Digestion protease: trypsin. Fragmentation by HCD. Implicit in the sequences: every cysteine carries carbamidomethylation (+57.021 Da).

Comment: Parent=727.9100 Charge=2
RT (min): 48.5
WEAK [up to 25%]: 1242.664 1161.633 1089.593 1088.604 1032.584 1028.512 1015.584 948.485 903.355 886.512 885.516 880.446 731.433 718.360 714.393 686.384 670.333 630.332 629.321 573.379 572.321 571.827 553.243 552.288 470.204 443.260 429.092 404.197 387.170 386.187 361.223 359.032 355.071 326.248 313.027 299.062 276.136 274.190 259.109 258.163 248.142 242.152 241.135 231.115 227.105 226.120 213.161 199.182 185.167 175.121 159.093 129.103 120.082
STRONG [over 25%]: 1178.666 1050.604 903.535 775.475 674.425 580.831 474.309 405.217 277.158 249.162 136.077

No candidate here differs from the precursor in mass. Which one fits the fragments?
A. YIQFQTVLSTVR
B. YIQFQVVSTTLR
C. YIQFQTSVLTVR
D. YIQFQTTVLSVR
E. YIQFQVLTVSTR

D, YIQFQTTVLSVR.

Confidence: 99%
Fragment ions: 175.121: y1; 274.190: y2; 361.223: y3; 474.309: y4; 573.379: y5; 674.425: y6; 775.475: y7; 903.535: y8; 1050.604: y9; 1178.666: y10; 277.158: b2; 405.217: b3; 552.288: b4; 885.516: y8-H2O; 886.512: y8-NH3; 1161.633: y10-NH3; 580.831: y10-H2O²⁺; 249.162: a2; 185.167: internal VL-CO; 213.161: internal VL; 242.152: internal IQ; 248.142: internal QF-CO; 276.136: internal QF; 404.197: internal QFQ; 120.082: immonium F; 136.077: immonium Y